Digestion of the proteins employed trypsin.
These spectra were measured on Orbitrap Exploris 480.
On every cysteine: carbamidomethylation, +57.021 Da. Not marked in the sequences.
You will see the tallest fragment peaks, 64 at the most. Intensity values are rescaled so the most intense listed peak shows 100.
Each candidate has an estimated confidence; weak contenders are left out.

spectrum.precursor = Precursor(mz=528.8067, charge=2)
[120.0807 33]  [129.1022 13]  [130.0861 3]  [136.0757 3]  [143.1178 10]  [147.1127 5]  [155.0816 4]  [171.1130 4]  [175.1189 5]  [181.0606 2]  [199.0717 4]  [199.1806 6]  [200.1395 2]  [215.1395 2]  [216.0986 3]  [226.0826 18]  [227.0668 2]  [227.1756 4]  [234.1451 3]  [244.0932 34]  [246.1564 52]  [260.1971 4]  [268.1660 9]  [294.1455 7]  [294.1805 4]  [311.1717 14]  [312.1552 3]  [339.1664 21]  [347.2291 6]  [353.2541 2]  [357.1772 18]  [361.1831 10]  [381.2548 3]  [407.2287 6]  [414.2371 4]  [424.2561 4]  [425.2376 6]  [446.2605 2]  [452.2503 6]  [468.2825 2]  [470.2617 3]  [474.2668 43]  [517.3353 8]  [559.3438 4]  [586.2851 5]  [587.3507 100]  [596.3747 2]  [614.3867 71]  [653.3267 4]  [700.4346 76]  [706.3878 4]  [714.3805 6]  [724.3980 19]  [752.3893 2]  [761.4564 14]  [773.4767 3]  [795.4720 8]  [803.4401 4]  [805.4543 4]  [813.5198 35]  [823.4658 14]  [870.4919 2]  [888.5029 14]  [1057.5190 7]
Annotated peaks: 587.3507 [y5], 700.4346 [y6], 246.1564 [y2], 474.2668 [y4], 813.5198 [y7], 244.0932 [b2], 339.1664 [b3-H2O], 226.0826 [b2-H2O], 357.1772 [b3], 361.1831 [y3], 452.2503 [b4-H2O], 199.1806 [int. LL-CO], 175.1189 [y1], 227.1756 [int. LL], 294.1805 [y5^2], 470.2617 [b4], 216.0986 [a2], 227.0668 [b2-NH3]
Interpretation: ENLLILDAR (secure)
PTMs: none
Chemical formula: C46H81N13O15
Calculated mass: 1055.5975 Da
Precursor mass error: +1.3 ppm
Intensity explained: 55%
Bond coverage: 7 of 8
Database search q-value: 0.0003
Measured neutral mass: 1055.599 Da
Order not fixed by the main ion series: E1-N2
Likely interfering peptide: VKVEGPGGVFPGILSK (3+, m/z 528.64): 147.1127 [y1], 234.1451 [y2], 347.2291 [y3], 517.3353 [y5], 614.3867 [y6], 724.3980 [b8], 761.4564 [y7], 823.4658 [b9]